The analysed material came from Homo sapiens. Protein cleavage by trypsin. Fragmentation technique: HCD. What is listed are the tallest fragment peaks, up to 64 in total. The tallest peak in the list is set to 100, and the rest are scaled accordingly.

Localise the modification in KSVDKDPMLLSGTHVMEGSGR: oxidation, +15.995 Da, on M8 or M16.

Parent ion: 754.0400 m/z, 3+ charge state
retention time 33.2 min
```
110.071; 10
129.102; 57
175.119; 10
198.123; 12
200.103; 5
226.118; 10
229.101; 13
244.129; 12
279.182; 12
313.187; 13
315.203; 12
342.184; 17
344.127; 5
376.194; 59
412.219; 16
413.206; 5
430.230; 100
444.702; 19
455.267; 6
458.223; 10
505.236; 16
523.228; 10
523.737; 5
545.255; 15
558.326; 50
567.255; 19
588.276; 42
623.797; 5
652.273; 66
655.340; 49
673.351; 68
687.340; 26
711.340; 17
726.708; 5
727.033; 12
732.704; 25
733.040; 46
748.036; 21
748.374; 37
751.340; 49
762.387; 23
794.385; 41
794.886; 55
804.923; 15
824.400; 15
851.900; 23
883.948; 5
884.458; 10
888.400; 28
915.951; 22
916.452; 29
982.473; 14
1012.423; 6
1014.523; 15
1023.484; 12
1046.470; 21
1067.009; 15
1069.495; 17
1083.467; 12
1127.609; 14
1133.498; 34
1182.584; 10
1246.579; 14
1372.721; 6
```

M16, not M8, is consistent with y6 at 652.273, y7 at 751.340 and y11 at 1133.498. The site turns out to be M16: KSVDKDPMLLSGTHVM[+15.9949]EGSGR.

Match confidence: confident, 99%
Fragment assignments:
110.071 immonium H
175.119 y1
198.123 b2-H2O
229.101 int(PM)
244.129 int(DK)
315.203 b3
342.184 int(PML)
344.127 int(DPM)
376.194 y4
412.219 b4-H2O
413.206 b4-NH3
430.230 b4
444.702 y8^2
455.267 int(PMLL)
458.223 int(VDKD)
505.236 y5
523.737 y10^2
558.326 b5
567.255 y11^2
588.276 y6-CH4SO
623.797 y12^2
652.273 y6
655.340 b6-H2O
673.351 b6
687.340 y7-CH4SO
711.340 y20^3
732.704 p-CH4SO^3
733.040 p-CH4SO^3 iso1
748.036 p-H2O^3
748.374 p-H2O^3 iso1
751.340 y7
762.387 y15-CH4SO^2
794.385 y15^2
794.886 y15^2 iso1
804.923 b15^2
824.400 y8-CH4SO
851.900 y16^2
883.948 y17-CH4SO^2
888.400 y8
915.951 y17^2
916.452 y17^2 iso1
982.473 y10-CH4SO
1014.523 b9
1046.470 y10
1069.495 y11-CH4SO
1127.609 b10
1133.498 y11
1182.584 y12-CH4SO
1246.579 y12
1372.721 b13